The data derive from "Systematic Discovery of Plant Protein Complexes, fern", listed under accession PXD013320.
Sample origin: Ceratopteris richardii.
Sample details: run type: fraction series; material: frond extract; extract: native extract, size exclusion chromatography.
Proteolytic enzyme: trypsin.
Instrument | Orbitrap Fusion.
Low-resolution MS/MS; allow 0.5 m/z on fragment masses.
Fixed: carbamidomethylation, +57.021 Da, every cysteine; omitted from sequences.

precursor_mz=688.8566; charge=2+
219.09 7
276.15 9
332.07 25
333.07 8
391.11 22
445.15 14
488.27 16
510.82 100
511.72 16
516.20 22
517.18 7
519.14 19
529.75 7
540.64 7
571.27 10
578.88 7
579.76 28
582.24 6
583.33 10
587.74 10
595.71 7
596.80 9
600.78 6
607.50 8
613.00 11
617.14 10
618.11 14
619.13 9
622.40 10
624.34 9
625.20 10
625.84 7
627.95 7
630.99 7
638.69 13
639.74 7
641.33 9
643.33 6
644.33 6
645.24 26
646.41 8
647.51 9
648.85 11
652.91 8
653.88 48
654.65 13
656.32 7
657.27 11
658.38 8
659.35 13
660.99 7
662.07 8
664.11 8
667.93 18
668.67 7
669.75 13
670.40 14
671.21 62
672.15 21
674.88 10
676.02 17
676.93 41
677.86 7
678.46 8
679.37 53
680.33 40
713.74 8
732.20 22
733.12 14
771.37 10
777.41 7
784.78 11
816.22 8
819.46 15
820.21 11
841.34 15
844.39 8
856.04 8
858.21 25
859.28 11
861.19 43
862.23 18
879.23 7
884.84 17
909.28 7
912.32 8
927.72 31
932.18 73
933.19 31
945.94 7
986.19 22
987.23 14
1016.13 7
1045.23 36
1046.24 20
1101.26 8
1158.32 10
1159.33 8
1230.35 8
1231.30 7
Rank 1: AFLLAENVQDEK
Confidence in the match: 0.99
PTMs: none
Mass error: +0.2 ppm
Matched intensity: 38%
Cleavages seen: 10 of 11
Protein's organism: Ceratopteris richardii
Observed mass: 1375.699 Da
Residues the ladder does not order: A1-F2
Fragment assignments: 932.18 = y8, 679.37 = parent-H2O 2+, 861.19 = y7, 1045.23 = y9, 933.19 = y8 isotope, 579.76 = y10 2+, 645.24 = b6, 332.07 = b3, 858.21 = b8, 732.20 = y6, 516.20 = b5, 391.11 = y3, 1046.24 = y9 isotope, 519.14 = y4, 862.23 = y7 isotope, 488.27 = a5, 841.34 = b8-NH3, 445.15 = b4, 618.11 = y5, 859.28 = b8 isotope, 1158.32 = y10, 276.15 = y2, 1230.35 = b11, 1159.33 = y10 isotope, 646.41 = b6 isotope, 1101.26 = b10, 219.09 = b2, 1231.30 = b11 isotope, 517.18 = b5 isotope